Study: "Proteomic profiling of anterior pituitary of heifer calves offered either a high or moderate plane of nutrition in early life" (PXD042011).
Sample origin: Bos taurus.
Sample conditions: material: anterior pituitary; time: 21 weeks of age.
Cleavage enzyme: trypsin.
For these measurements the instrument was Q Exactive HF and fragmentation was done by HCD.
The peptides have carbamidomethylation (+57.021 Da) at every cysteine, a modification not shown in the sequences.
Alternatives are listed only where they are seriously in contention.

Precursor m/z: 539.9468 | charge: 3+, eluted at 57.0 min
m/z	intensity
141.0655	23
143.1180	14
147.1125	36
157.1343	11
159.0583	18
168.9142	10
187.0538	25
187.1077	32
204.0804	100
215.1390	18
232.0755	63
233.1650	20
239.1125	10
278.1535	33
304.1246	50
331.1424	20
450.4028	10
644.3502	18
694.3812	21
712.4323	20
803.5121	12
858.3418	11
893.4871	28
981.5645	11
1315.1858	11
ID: CAVGVTHFQLVQMK, fairly high
Modifications: only the fixed ones; Precursor mass error: +1.2 ppm; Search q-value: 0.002; Taxon: Bos taurus; Measured neutral mass: 1616.819 Da; Order not shown by the fragments: C1-A2, G4-H7, F8-Q12
Interpreted peaks: 204.0804 a2, 232.0755 b2, 147.1125 y1, 278.1535 y2, 893.4871 y7, 331.1424 b3, 644.3502 y11++, 239.1125 int. TH